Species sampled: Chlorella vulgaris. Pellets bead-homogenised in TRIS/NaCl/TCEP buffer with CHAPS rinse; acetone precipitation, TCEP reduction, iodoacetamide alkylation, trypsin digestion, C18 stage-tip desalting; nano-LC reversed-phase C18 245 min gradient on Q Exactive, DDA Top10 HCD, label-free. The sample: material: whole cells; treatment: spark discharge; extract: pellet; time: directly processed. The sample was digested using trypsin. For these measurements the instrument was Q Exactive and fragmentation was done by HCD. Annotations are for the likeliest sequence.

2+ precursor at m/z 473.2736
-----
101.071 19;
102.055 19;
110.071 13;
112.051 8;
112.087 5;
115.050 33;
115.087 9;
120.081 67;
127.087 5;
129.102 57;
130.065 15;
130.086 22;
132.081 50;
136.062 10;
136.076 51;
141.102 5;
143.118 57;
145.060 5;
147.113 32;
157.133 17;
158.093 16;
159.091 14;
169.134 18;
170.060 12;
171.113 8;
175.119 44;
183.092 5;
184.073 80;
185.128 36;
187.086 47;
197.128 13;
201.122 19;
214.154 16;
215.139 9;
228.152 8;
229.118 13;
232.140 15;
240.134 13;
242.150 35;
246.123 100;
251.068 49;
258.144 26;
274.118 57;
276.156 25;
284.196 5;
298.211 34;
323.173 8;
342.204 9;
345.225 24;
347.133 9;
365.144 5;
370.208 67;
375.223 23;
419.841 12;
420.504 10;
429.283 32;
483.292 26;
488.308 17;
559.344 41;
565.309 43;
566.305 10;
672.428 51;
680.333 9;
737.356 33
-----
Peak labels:
246.123: a2
274.118: b2
129.102: y1-H2O
672.428: y6
559.344: y5
298.211: IAL internal
147.113: y1
258.144: y2-H2O
276.156: y2
375.223: y3
130.086: y1-NH3
102.055: immonium E
488.308: y4
159.091: immonium W
342.204: LVE internal
284.196: ALV internal
Sequence: SWIALVEK
Confidence: 99%
Calculated monoisotopic mass: 944.5331 Da
Precursor mass error: -0.5 ppm
Share of listed intensity explained: 32%
Backbone bonds with an ion: 6 of 7
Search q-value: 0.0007
Protein: Glutathione S-transferase (D9Q98_000394, A0A9D4Z1L2)
Position in protein: 19-26